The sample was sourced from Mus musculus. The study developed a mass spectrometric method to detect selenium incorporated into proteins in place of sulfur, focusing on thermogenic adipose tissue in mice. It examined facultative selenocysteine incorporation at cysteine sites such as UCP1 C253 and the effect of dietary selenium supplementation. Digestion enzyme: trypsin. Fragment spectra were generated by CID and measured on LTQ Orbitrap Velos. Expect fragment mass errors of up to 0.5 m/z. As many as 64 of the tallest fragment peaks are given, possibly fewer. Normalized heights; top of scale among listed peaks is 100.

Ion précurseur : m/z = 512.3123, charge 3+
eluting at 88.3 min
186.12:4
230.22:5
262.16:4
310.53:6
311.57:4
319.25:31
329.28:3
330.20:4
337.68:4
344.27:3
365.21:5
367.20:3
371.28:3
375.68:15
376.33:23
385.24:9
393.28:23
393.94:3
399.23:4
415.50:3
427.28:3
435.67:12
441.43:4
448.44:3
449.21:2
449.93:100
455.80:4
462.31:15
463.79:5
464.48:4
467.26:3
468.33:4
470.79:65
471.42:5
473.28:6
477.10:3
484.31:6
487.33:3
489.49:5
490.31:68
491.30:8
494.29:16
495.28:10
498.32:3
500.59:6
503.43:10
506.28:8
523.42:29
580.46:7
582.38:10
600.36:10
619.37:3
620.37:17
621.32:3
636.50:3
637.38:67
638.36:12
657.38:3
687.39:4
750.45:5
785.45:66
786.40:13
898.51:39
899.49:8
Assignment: (+229.16)-WALGQIFNK(+229.16)
Assignment confidence: very strong
Also possible: none in contention
Monoisotopic mass: 1533.9073 Da; Mass error: +5.0 ppm; Matched intensity: 70%; Neutral mass: 1533.915 Da; Residues the ladder does not order: W1-A2
Labelled peaks:
m/z 319.25: y3(2+)
m/z 329.28: b4(2+)
m/z 375.68: y4(2+)
m/z 376.33: y1
m/z 393.28: b5(2+)
m/z 449.93: b6(2+)
m/z 468.33: y6(2+)
m/z 473.28: y2-NH3
m/z 487.33: b2
m/z 490.31: y2
m/z 491.30: y2+i
m/z 506.28: parent-H2O(3+)
m/z 523.42: b7(2+)
m/z 580.46: b8(2+)
m/z 582.38: b3-H2O
m/z 600.36: b3
m/z 619.37: y3-H2O
m/z 620.37: y3-NH3
m/z 621.32: y3-NH3+i
m/z 637.38: y3
m/z 638.36: y3+i
m/z 657.38: b4
m/z 750.45: y4
m/z 785.45: b5
m/z 786.40: b5+i
m/z 898.51: b6
m/z 899.49: b6+i